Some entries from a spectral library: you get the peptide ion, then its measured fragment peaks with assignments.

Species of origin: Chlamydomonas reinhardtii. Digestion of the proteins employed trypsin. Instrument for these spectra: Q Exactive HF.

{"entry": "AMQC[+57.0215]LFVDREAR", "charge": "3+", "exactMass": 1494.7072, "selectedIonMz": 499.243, "msms": {"482.92": 100,"647.32": [73, "y10^2+"],"583.29": [57, "y9^2+"],"464.91": 55,"638.81": [54, "y10-NH3^2+"],"462.93": 44,"175.11": 41,"480.25": 32,"875.44": [31, "y7-NH3"],"480.94": 31,"567.29": 31,"210.03": 29,"552.28": 24,"503.28": [22, "y8^2+"],"728.37": [22, "y6-NH3"],"755.40": 20,"446.74": [17, "y7^2+"],"484.90": 17,"629.30": [16, "y5-NH3"],"637.34": 14,"178.05": 11,"800.44": 10,"246.16": [10, "y2"],"129.10": 10,"891.46": 10,"127.09": 10,"550.27": 9,"784.41": 9,"752.39": 9,"136.08": 9,"675.37": 9,"455.24": 8,"746.41": 8,"147.11": 8,"425.88": 8,"439.22": 8,"266.15": [7, "y4^2+"],"470.28": 7,"810.45": 7,"618.32": 6,"626.36": 6,"411.22": 5,"423.24": 5,"708.39": 5,"741.43": 5,"120.08": [5, "immonium F"],"733.39": 5,"159.09": 5,"475.25": [5, "int. LFVD"],"101.07": [5, "immonium Q"],"226.12": 4,"130.09": 4,"534.27": 4,"570.26": 4,"397.22": 4,"442.16": 4,"318.70": 4,"201.12": 4,"385.16": 3,"489.28": 3,"563.30": 3,"531.31": 3,"123.08": 3,"386.02": 3}}
Estimated probability: 99%

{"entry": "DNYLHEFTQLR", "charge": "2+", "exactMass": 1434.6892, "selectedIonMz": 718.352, "msms": {"930.48": [100, "y7"],"664.82": 77,"793.42": [74, "y6"],"662.84": 70,"680.85": 56,"210.03": 36,"682.83": 33,"664.37": [30, "y5"],"698.86": 18,"646.82": 15,"230.08": [12, "b2"],"136.08": [8, "immonium Y"],"466.25": 6,"393.14": [6, "b3"],"272.12": 6,"644.83": 5,"517.31": [5, "y4"],"604.29": 5,"600.26": 5,"278.11": 5,"465.75": [4, "y7^2+"],"585.32": 4,"129.10": 4,"414.27": 3,"175.12": [3, "y1"],"110.07": [3, "immonium H"],"421.18": 2,"371.19": 2,"361.16": 2,"123.08": 2,"178.05": 2,"251.15": 2,"301.19": 2,"343.20": [2, "int. TQL"],"338.93": 1,"187.14": 1,"120.08": [1, "immonium F"],"267.11": 1,"277.15": 1,"234.12": 1,"240.14": 1,"147.11": 1,"210.27": 1,"244.09": 1,"282.15": 1}}
Estimated probability: 99%